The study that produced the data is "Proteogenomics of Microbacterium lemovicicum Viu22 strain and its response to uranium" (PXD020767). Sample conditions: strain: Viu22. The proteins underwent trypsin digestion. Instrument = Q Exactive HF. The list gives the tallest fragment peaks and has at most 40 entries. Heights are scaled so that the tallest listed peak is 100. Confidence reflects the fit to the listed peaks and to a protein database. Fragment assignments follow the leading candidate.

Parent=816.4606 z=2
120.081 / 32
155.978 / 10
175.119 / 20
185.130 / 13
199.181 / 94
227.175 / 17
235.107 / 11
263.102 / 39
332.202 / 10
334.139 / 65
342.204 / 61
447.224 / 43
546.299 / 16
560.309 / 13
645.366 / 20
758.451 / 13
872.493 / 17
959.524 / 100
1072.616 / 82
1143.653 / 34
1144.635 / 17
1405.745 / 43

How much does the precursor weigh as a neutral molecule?
A neutral mass of 1630.907 Da follows from (m/z − 1.00728) × 2.

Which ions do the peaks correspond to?
175.12  y1
546.30  y5
645.37  y6
758.45  y7
872.49  y8
959.52  y9
1072.62  y10
1143.65  y11
1405.75  y13
227.18  b2
342.20  b3
560.31  b5
199.18  a2
185.13  AI internal
235.11  DF-CO internal
263.10  DF internal
334.14  DFA internal
447.22  IDFA internal
120.08  Imm-F

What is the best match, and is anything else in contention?
LIDFAISNLVNSGLR
Reliability: firm

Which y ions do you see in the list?
y1, y5, y6, y7, y8, y9, y10, y11 and y13.

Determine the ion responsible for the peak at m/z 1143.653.
Ion: y11. m/z: 1143.653. Corresponds to the last 11 residues (AISNLVNSGLR), charge 1+.

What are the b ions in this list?
b2, b3 and b5.

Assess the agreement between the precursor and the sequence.
The theoretical m/z is 816.4594, which gives an error of +1.5 ppm.